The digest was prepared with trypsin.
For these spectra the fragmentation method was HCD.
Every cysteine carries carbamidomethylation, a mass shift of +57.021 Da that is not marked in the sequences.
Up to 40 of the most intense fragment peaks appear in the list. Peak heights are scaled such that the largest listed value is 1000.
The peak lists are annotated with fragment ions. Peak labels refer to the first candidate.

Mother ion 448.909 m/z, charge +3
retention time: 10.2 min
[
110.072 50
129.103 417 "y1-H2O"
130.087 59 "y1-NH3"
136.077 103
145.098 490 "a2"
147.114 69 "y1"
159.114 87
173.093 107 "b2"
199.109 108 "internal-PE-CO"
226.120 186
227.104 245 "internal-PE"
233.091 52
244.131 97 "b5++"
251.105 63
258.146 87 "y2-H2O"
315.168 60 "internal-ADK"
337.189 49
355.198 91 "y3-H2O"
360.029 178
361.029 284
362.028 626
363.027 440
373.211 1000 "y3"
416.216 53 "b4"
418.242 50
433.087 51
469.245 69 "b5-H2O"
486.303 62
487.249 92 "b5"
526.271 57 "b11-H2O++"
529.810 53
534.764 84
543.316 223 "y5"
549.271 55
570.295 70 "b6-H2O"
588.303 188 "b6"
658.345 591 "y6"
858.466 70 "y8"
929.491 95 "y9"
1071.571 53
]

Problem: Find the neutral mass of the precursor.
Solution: 1343.705 Da, obtained as 3 × (m/z − 1.00728).

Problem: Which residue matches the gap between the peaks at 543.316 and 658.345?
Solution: Observed 115.029, residue mass 115.027, matched to asparagine (N) with deamidation.

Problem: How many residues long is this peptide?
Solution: Its length is 13 residues.

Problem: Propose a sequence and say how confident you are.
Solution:
* TADKATVN[Deamidated]GLPEK 99%

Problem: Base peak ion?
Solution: The annotation at m/z 373.211 is y3, which stands for the last 3 residues (PEK), charge 1+.

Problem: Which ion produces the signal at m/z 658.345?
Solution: The ion observed at m/z 658.345 is y6. It represents the last 6 residues (NGLPEK), charge 1+.

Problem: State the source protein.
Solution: Leukocyte-associated immunoglobulin-like receptor 1 (LAIR1, Q6GTX8), residues 220 to 232.